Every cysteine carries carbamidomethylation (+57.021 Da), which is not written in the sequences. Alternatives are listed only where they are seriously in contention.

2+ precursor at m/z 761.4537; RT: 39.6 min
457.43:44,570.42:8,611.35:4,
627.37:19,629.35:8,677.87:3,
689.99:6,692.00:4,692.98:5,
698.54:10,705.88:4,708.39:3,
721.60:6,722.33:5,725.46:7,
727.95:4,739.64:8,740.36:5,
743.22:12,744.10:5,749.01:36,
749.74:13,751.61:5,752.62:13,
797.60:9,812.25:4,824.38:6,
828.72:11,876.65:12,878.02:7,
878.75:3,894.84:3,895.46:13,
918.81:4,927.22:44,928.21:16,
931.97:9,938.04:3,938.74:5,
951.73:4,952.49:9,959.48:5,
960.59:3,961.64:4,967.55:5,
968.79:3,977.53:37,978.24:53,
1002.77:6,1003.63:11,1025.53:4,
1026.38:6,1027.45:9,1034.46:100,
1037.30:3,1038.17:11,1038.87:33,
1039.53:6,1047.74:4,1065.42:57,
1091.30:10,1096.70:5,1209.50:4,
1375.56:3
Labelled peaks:
457.43	y4
570.42	y5
627.37	y6
698.54	y7
797.60	y8
967.55	y10
1096.70	y11
725.46	b7
824.38	b8
895.46	b9
952.49	b10
1065.42	b11
708.39	b7-NH3
1047.74	b11-H2O
752.62	prec-H2O(2+)
Peptide call: QAIIEGIVAGIPNVK (confident, 99%)
Modifications: none
Formula: C69H120N18O20
Theoretical neutral mass: 1520.8926 Da
Mass error: +0.1 ppm
Intensity explained: 27%
Cleavages seen: 7 of 14
Observed mass: 1520.893 Da
Order taken from the database: Q1-I4, G6-I7, P12-K15

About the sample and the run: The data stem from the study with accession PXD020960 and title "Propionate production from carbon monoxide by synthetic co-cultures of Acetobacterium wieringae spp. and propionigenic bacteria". Species in the dataset: Acetobacterium wieringae and Anaerotignum neopropionicum DSM 3847. Sample conditions: strain: Acetobacterium wieringae strain JM + Anaerotignum neopropionicum DSM 3847; material: cell pellet; treatment: carbon monoxide with 20 mM acetate; medium: basal medium with 1 mM formate, 0.1 g/L yeast extract, 20 mM acetate, CO/N2/CO2 (50:30:20) headspace; time: day 4; extract: SDS lysate, in-gel trypsin digest; fraction: gel slice 2. enzyme=trypsin. These are CID spectra acquired on LTQ Orbitrap. Expect fragment mass errors of up to 0.5 m/z.